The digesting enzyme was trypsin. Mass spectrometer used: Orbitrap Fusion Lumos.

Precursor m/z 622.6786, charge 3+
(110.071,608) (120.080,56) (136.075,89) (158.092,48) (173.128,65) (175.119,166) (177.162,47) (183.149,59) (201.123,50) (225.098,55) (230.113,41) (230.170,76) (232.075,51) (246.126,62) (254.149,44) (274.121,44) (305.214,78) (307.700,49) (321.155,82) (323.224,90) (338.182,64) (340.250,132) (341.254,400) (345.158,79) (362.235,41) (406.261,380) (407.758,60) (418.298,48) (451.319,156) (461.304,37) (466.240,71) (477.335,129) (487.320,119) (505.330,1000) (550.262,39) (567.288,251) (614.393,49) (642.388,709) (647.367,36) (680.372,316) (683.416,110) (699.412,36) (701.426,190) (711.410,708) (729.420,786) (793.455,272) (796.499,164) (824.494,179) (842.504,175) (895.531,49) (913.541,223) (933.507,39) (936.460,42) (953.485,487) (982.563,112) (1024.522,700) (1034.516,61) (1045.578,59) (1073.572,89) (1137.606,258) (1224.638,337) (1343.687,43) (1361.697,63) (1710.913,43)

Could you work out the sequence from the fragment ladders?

Charge 3+ and m/z 622.6786 put the neutral mass of the precursor at 1865.014 Da.

The y series is read from the C-terminus and starts from water plus a proton (19.018):
y1 175.119: +156.101 = R
y2 338.182: +163.063 = Y
y3 466.240: +128.058 = Q
y4 567.288: +101.048 = T
y5 680.372: +113.084 = L/I
y6 793.455: +113.083 = L/I
y7 953.485: +160.030 = C(+57.02)
y8 1024.522: +71.037 = A
y9 1137.606: +113.084 = L/I
y10 1224.638: +87.032 = S
y11 1361.697: +137.059 = H
Between the last y ion and the whole peptide (MH+): 504.32 = a gap that fits L/I + S, or T + V, after taking off the terminal +304.21 (order open)

Reading from the N-terminal end, the b series starts at a proton (1.007):
b1 406.261: +405.254 = T with the terminal +304.21
b2 505.330: +99.069 = V
b3 642.388: +137.058 = H
b4 729.420: +87.032 = S
b5 842.504: +113.084 = L/I
b6 913.541: +71.037 = A
b7 1073.572: +160.031 = C(+57.02)

[TMTpro]-TVHSLAC[Carbamidomethyl]LLTQYR, calculated mass 1865.015 Da, is the peptide that was matched. The ladders do not distinguish L from I.

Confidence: 99%
Labelled peaks:
m/z 110.071: H immonium
m/z 136.075: Y immonium
m/z 158.092: y1-NH3
m/z 173.128: SL-CO internal
m/z 175.119: y1
m/z 201.123: SL internal
m/z 225.098: HS internal
m/z 230.113: TQ internal
m/z 232.075: AC[Carbamidomethyl] internal
m/z 246.126: C[Carbamidomethyl]L-CO internal
m/z 274.121: C[Carbamidomethyl]L internal
m/z 305.214: cleaved tag
m/z 321.155: y2-NH3
m/z 338.182: y2
m/z 345.158: LAC[Carbamidomethyl] internal
m/z 406.261: b1
m/z 466.240: y3
m/z 477.335: a2
m/z 487.320: b2-H2O
m/z 505.330: b2
m/z 550.262: y4-NH3
m/z 567.288: y4
m/z 614.393: a3
m/z 642.388: b3
m/z 680.372: y5
m/z 701.426: a4
m/z 711.410: b4-H2O
m/z 729.420: b4
m/z 793.455: y6
m/z 824.494: b5-H2O
m/z 842.504: b5
m/z 895.531: b6-H2O
m/z 913.541: b6
m/z 933.507: parent++
m/z 936.460: y7-NH3
m/z 953.485: y7
m/z 1024.522: y8
m/z 1045.578: a7
m/z 1073.572: b7
m/z 1137.606: y9
m/z 1224.638: y10
m/z 1343.687: y11-H2O
m/z 1361.697: y11